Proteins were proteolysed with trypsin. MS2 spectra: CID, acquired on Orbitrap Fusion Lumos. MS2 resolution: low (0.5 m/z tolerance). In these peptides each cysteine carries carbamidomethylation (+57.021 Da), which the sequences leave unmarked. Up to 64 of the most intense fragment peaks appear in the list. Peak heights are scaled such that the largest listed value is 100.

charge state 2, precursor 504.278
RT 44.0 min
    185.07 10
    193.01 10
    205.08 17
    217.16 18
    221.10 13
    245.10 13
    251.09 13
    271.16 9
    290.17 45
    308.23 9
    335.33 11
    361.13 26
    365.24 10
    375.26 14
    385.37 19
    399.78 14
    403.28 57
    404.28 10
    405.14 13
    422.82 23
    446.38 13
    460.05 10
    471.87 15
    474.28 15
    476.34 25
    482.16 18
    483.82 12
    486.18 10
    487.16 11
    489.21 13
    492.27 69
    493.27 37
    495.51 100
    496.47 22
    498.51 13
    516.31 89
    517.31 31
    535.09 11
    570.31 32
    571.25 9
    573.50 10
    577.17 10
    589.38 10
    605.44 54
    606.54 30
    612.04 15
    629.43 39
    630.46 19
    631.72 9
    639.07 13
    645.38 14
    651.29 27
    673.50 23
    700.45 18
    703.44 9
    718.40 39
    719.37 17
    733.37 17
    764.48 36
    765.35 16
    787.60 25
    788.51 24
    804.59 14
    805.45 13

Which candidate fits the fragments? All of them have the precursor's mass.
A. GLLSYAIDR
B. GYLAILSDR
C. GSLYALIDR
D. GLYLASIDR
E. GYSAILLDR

Choice E (GYSAILLDR). Matching b and y ions: 5 for A, 6 for B, 7 for C, 4 for D and 11 for E.

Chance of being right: 99%
Fragment assignments:
290.17	y2
403.28	y3
516.31	y4
629.43	y5
787.60	y7
221.10	b2
308.23	b3
492.27	b5
605.44	b6
718.40	b7
361.13	b4-18
474.28	b5-18
700.45	y6 or b7-18
495.51	precursor-18^2
404.28	y3 isotope
517.31	y4 isotope
630.46	y5 isotope
719.37	b7 isotope